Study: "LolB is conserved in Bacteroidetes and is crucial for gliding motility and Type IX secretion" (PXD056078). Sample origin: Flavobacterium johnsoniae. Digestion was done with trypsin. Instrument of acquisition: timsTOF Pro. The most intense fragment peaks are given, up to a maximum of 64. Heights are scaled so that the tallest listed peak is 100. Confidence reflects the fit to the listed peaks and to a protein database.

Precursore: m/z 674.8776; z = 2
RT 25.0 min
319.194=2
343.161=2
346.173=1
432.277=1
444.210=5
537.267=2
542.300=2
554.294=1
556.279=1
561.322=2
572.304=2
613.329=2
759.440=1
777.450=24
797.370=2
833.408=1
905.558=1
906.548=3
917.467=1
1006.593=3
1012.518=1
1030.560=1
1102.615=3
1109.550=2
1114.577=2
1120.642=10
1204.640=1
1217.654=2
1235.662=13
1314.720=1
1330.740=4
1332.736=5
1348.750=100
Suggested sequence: IDNTKPFTLTAK (0.50); alternatively IDNTKPFTITAK (0.50)
Peak identities (best match):
319.194,y3
343.161,b3
346.173,internal PFT
432.277,y4
444.210,b4
554.294,b5-H2O
572.304,b5
759.440,y7-H2O
777.450,y7
905.558,y8
917.467,b8
1006.593,y9
1030.560,b9
1102.615,y10-H2O
1114.577,b10-NH3
1120.642,y10
1217.654,y11-H2O
1235.662,y11
1348.750,precursor